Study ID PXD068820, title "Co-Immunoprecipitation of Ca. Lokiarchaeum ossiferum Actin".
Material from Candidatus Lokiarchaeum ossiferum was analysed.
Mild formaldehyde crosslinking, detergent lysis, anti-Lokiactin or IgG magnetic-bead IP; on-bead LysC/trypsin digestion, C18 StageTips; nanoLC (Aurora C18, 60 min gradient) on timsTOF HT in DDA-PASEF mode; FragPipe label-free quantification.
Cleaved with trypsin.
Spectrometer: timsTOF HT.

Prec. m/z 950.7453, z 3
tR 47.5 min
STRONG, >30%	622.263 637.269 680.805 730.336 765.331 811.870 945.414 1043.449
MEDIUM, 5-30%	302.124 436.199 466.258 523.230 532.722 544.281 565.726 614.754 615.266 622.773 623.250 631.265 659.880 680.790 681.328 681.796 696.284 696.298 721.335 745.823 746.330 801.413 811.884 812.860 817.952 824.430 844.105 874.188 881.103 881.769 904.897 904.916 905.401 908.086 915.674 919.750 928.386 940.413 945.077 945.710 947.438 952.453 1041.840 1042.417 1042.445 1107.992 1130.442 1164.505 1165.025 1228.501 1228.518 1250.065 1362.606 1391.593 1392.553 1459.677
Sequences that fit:
1. HC(+57.02)GM(+15.99)GTASTAASIVVYWNYQNSTC(+57.02)R, likely, 80%
2. H(+15.99)C(+57.02)GMGTASTAASIVVYWNYQNSTC(+57.02)R, unlikely, 10%
The fragments leave the site open.
Species: Achromobacter lyticus
Fragment assignments under the best match: 436.199 is y3, 523.230 is y4, 565.726 is b12-H2O++, 614.754 is y9++, 622.263 is b13-H2O++, 631.265 is b13++, 637.269 is y5, 680.805 is b14++, 696.298 is y10++, 721.335 is b15-H2O++, 730.336 is b15++, 745.823 is y11++, 746.330 is y11++ 13C, 765.331 is y6, 811.870 is b16++, 904.916 is b17++, 928.386 is y7, 945.077 is parent-NH3+++, 1042.445 is y8, 1043.449 is b19++, 1130.442 is b12-H2O, 1164.505 is b21++, 1228.518 is y9, 1391.593 is y10, 1459.677 is b15